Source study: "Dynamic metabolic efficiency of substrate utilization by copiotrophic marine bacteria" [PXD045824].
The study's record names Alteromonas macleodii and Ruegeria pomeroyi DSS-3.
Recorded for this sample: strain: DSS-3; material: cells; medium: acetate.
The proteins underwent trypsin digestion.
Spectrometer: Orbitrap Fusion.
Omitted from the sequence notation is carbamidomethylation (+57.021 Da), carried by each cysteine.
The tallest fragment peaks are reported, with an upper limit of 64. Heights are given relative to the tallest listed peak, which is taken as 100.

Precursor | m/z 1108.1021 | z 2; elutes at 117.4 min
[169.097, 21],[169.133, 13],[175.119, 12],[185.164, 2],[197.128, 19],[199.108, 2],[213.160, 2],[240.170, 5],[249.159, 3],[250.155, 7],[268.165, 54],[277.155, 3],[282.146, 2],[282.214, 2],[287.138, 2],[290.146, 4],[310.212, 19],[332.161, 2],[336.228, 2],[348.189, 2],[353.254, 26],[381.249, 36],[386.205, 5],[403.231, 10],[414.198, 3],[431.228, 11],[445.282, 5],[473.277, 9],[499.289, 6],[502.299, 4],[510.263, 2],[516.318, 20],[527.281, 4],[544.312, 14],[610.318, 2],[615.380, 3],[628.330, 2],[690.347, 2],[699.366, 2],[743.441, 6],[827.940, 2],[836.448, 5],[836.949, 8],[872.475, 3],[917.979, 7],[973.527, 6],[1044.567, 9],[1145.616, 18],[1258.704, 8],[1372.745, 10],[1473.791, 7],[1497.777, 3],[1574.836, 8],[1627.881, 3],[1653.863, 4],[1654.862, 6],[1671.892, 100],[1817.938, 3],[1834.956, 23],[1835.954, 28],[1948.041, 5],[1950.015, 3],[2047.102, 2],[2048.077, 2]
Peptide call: APVIYPTTNLTATEQLVLDR (confidence 0.99)
Mods: none; Chemical formula: C99H163N25O32; Error: +0.0 ppm; Share of listed intensity explained: 91%; Protein: Aminotransferase, class III family (SPO1166, Q5LU89); Protein's organism: Ruegeria pomeroyi; Measured neutral mass: 2214.190 Da; Order not fixed by the main ion series: A1-P2
Assigned peaks: 1671.892 -> y(15); 268.165 -> b(3); 381.249 -> b(4); 1835.954 -> y(16) M+1; 353.254 -> a(4); 1834.956 -> y(16); 169.097 -> b(2); 516.318 -> a(5); 310.212 -> internal-PVI; 197.128 -> internal-PV; 1145.616 -> y(10); 544.312 -> b(5); 169.133 -> internal-PV-CO; 175.119 -> y(1); 403.231 -> y(3); 1372.745 -> y(12); 473.277 -> internal-PVIY; 1044.567 -> y(9); 1574.836 -> y(14); 836.949 -> y(15)^2+ M+1; 1258.704 -> y(11); 1473.791 -> y(13); 250.155 -> b(3)-H2O; 917.979 -> y(16)^2+; 973.527 -> y(8); 1654.862 -> y(15)-NH3; 743.441 -> y(6); 1948.041 -> y(17); 386.205 -> y(3)-NH3; 836.448 -> y(15)^2+; 240.170 -> a(3); 527.281 -> internal-PTTNL; 502.299 -> y(4); 290.146 -> y(2); 277.155 -> internal-IY; 615.380 -> y(5); 1817.938 -> y(16)-NH3; 872.475 -> y(7); 249.159 -> internal-IY-CO; 414.198 -> internal-PTTN; 827.940 -> y(15)-NH3^2+; 199.108 -> internal-PT; 185.164 -> internal-VI-CO; 213.160 -> internal-VI; 2047.102 -> y(18); 628.330 -> internal-PTTNLT